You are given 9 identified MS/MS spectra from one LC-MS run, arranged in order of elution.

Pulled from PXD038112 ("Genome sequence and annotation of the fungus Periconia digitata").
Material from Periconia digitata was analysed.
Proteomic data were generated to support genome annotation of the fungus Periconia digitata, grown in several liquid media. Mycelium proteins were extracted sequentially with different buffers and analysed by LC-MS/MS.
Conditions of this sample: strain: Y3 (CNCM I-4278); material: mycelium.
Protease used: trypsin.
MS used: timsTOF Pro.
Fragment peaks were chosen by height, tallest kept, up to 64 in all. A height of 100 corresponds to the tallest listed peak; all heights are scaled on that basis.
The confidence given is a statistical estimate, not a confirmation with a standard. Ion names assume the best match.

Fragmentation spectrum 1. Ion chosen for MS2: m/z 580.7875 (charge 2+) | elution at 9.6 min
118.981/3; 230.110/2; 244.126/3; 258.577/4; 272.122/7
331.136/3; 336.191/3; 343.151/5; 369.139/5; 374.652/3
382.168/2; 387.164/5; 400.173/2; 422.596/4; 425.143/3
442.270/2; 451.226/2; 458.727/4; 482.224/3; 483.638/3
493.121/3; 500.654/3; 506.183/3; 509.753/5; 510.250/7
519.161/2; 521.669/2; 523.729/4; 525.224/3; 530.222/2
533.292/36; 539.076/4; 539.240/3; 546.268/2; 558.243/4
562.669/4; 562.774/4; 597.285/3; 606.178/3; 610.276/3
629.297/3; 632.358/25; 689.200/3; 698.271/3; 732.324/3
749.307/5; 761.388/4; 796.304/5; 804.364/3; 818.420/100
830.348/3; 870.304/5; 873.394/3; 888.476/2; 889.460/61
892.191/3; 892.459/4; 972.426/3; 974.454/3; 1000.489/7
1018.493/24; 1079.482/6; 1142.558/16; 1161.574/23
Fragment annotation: 533.292 -> y5; 632.358 -> y6 +V; 818.420 -> y8 +GE; 889.460 -> y9 +A; 1018.493 -> y10 +E; 509.753 -> y10 2+; 272.122 -> b3 +AAE; 1000.489 -> y10-H2O; 382.168 -> b5-H2O; 610.276 -> b7-H2O; 244.126 -> a3
Peptide: AAEAGEVPTTSK (confidence 0.90)
Modifications: none; Mass error: -10.0 ppm; Taxon: Periconia digitata

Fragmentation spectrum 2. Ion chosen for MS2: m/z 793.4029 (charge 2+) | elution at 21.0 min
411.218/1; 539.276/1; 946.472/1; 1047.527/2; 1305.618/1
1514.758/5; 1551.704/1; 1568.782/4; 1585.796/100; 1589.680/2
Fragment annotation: 946.472 -> y8; 1047.527 -> y9 +T; 1514.758 -> y13; 411.218 -> b4; 539.276 -> b5 +Q; 1585.796 -> parent
Peptide: APLEQTNQEDSIIK (confidence 0.90)
Modifications: none; Mass error: -5.2 ppm; Taxon: Periconia digitata

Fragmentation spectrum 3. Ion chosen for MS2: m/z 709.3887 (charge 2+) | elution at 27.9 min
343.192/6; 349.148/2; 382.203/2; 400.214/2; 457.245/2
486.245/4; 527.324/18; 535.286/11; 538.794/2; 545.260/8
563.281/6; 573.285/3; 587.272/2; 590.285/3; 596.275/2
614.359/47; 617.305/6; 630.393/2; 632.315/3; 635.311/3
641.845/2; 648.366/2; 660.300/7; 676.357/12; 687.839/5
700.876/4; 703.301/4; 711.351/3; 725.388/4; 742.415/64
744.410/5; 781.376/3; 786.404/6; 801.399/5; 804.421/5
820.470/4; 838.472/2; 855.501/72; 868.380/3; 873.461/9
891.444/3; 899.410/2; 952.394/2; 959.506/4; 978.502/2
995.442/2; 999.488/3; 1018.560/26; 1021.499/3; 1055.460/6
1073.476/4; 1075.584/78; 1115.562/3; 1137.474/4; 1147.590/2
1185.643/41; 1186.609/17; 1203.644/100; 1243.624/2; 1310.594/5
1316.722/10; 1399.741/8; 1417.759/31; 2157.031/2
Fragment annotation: 527.324 -> y5; 614.359 -> y6 +S; 742.415 -> y7 +Q; 855.501 -> y8 +L; 1018.560 -> y9 +Y; 1075.584 -> y10 +G; 1203.644 -> y11 +Q; 1316.722 -> y12 +L; 343.192 -> b3 +TLQ; 400.214 -> b4 +G; 563.281 -> b5 +Y; 676.357 -> b6 +L; 804.421 -> b7 +Q; 891.444 -> b8 +S; 725.388 -> y7-NH3; 838.472 -> y8-NH3; 1185.643 -> y11-H2O; 1186.609 -> y11-NH3; 382.203 -> b4-H2O; 545.260 -> b5-H2O; 786.404 -> b7-H2O; 535.286 -> a5; 648.366 -> a6; 700.876 -> parent-NH3 2+; 349.148 -> int QGY
Peptide: TLQGYLQSPAAIR (confidence 0.99)
Modifications: none; Mass error: -6.8 ppm; Taxon: Periconia digitata

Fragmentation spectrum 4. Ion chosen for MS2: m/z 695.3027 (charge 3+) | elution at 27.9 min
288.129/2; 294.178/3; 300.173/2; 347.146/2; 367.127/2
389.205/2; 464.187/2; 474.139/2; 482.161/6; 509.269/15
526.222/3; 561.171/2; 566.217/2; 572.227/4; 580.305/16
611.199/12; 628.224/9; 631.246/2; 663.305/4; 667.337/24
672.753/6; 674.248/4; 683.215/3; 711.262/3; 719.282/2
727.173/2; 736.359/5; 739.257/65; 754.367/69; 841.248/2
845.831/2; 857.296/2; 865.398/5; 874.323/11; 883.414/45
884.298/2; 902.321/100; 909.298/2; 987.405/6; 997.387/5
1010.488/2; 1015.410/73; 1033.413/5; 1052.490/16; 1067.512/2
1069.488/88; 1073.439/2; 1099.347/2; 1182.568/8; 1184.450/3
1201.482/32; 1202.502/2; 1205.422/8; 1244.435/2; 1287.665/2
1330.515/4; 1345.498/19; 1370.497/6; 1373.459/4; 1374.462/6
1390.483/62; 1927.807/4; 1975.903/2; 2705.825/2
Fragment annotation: 294.178 -> y2 +FK; 509.269 -> y5 +GGT; 580.305 -> y6 +A; 667.337 -> y7 +S; 754.367 -> y8 +S; 883.414 -> y9 +E; 1069.488 -> y10 +W; 1182.568 -> y11 +I; 482.161 -> b4; 611.199 -> b5 +E; 739.257 -> b6 +Q; 902.321 -> b7 +Y; 1015.410 -> b8 +I; 1201.482 -> b9 +W; 1330.515 -> b10 +E; 736.359 -> y8-H2O; 865.398 -> y9-H2O; 997.387 -> b8-H2O; 1184.450 -> b9-NH3; 711.262 -> a6; 874.323 -> a7; 987.405 -> a8
Peptide: HNDDEQYIWESSAGGTFK (confidence 0.99)
Modifications: none; Mass error: -2.7 ppm; Taxon: Periconia digitata

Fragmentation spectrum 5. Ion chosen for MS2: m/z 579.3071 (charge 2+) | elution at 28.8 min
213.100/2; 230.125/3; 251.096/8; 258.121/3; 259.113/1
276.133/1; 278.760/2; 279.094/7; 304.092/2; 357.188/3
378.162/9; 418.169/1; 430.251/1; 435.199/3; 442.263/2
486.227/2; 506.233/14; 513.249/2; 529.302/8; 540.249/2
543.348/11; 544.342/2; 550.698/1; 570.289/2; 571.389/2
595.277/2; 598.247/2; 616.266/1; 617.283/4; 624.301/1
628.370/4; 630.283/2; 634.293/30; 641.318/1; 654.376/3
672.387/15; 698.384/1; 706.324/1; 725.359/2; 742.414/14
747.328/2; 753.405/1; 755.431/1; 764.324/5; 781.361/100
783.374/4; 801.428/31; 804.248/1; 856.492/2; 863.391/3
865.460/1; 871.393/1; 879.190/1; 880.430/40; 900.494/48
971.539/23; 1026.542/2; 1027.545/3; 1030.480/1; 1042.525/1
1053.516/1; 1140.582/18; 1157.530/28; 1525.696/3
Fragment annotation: 543.348 -> y5; 672.387 -> y6 +E; 801.428 -> y7 +E; 900.494 -> y8 +V; 971.539 -> y9 +A; 258.121 -> b2 +WA; 357.188 -> b3 +V; 486.227 -> b4 +E; 654.376 -> y6-H2O; 230.125 -> a2
Peptide: WAVEEPSVLK (confidence 0.99)
Modifications: none; Mass error: -11.4 ppm; Taxon: Periconia digitata
Another precursor seems to contribute: DYVFQAMER/2 at m/z 579.76, with 279.094 -> b2; 378.162 -> b3; 435.199 -> y3; 506.233 -> y4; 634.293 -> y5; 781.361 -> y6; 880.430 -> y7

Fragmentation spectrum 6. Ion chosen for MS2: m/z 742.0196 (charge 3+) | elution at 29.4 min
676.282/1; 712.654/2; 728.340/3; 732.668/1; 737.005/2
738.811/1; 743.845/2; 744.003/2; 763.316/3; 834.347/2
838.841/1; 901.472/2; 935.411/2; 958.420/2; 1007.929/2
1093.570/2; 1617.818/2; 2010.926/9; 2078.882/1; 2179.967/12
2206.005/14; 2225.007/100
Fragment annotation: 676.282 -> y6; 763.316 -> y7 +S; 834.347 -> y8 +A; 935.411 -> y9 +T; 1093.570 -> b10; 1617.818 -> b16-H2O; 901.472 -> b18-H2O 2+
Peptide: TFTHALPPLDPVTASSSPDDR (confidence 0.90)
Modifications: none; Mass error: -19.7 ppm; Taxon: Periconia digitata

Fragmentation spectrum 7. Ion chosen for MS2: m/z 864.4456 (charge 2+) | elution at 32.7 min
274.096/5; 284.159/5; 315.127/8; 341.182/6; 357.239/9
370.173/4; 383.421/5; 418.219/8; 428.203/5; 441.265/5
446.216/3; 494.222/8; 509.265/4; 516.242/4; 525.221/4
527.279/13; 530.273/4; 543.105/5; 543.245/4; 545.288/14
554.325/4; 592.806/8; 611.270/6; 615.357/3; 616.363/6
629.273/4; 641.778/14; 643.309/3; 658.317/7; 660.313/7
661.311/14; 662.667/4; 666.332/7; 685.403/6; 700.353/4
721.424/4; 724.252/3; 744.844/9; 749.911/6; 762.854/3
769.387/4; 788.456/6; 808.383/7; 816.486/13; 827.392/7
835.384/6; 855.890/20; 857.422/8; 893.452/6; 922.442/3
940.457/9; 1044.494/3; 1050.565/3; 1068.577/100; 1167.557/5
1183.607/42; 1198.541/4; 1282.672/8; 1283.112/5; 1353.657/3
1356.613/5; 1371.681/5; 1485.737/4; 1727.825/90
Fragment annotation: 685.403 -> y6; 1068.577 -> y10; 1183.607 -> y11 +D; 1282.672 -> y12 +V; 446.216 -> b5; 545.288 -> b6 +V; 660.313 -> b7 +D; 1050.565 -> y10-H2O; 315.127 -> b4-H2O; 428.203 -> b5-H2O; 527.279 -> b6-H2O; 1167.557 -> b13-H2O; 1353.657 -> b14-H2O
Peptide: SGSTLVDPQGTAAWLPK (confidence 0.90)
Modifications: none; Mass error: -7.1 ppm; Taxon: Periconia digitata

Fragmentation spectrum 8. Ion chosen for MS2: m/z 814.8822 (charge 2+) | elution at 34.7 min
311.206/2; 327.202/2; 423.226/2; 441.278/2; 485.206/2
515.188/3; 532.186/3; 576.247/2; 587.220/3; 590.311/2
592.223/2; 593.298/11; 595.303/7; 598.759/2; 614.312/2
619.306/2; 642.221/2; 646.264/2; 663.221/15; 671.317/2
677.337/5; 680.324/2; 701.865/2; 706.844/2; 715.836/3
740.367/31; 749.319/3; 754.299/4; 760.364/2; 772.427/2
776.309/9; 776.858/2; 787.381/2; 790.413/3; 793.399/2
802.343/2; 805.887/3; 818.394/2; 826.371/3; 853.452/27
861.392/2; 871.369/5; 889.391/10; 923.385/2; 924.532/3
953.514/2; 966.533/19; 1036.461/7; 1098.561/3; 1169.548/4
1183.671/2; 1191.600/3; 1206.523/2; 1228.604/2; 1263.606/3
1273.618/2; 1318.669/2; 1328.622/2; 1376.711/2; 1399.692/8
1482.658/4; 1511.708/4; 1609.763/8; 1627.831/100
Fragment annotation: 593.298 -> y5; 740.367 -> y6 +F; 853.452 -> y7 +L; 966.533 -> y8 +I; 532.186 -> b5; 663.221 -> b6 +M; 776.309 -> b7 +I; 889.391 -> b8 +L; 1036.461 -> b9 +F; 861.392 -> a8
Peptide: SGEEEMILFPSYAR (confidence 0.90)
Modifications: none; Mass error: -3.3 ppm; Taxon: Periconia digitata

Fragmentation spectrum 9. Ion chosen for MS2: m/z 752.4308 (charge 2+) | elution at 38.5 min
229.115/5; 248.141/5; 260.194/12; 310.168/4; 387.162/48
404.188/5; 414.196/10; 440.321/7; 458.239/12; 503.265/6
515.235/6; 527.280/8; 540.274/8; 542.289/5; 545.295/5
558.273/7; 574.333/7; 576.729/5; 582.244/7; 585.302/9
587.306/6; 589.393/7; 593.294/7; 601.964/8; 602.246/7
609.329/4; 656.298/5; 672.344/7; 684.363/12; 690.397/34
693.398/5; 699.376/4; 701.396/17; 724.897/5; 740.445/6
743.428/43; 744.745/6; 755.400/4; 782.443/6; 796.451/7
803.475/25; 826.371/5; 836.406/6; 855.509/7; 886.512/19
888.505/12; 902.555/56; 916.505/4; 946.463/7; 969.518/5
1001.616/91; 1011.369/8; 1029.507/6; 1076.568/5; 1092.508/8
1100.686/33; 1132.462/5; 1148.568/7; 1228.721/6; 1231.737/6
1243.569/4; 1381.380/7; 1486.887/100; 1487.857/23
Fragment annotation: 260.194 -> y2 +LK; 690.397 -> y6; 803.475 -> y7 +L; 902.555 -> y8 +V; 1001.616 -> y9 +V; 1100.686 -> y10 +V; 1228.721 -> y11 +Q; 404.188 -> b3 +QFQ; 503.265 -> b4 +V; 701.396 -> b6 +VV; 387.162 -> b3-NH3; 585.302 -> b5-NH3; 684.363 -> b6-NH3; 796.451 -> b7-H2O; 248.141 -> a2; 743.428 -> parent-H2O 2+
Peptide: QFQVVVLTDTLLK (confidence 0.99)
Modifications: none; Mass error: -15.8 ppm; Taxon: Periconia digitata